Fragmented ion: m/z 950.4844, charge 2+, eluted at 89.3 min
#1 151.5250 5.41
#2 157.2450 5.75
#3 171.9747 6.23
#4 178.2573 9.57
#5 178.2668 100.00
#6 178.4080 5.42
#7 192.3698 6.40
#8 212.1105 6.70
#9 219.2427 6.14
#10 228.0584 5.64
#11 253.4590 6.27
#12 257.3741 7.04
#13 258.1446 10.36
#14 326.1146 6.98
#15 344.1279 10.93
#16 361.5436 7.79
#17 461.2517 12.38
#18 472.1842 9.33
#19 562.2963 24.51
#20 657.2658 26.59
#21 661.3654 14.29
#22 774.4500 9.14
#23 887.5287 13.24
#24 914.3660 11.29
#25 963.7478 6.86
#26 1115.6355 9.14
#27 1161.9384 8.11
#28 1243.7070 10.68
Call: C(pyrocam)SLQNAQEVLIVTWQK
Estimated confidence: fair
Other candidates: -
Measured neutral mass: 1898.954 Da
Ions assigned:
b6: 657.2658
y4: 562.2963
y5: 661.3654
y7: 887.5287
y3: 461.2517
b8: 914.3660
b3: 344.1279
y10: 1243.7070
y2-NH3: 258.1446
b4: 472.1842
y6: 774.4500
y9: 1115.6355
b3-H2O: 326.1146

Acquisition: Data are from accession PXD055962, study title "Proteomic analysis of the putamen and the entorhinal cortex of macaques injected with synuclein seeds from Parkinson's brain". Recorded for this sample: organism: Papio (baboon). The protease used was trypsin. Acquisition details: instrument Orbitrap Fusion Lumos, fragmentation HCD.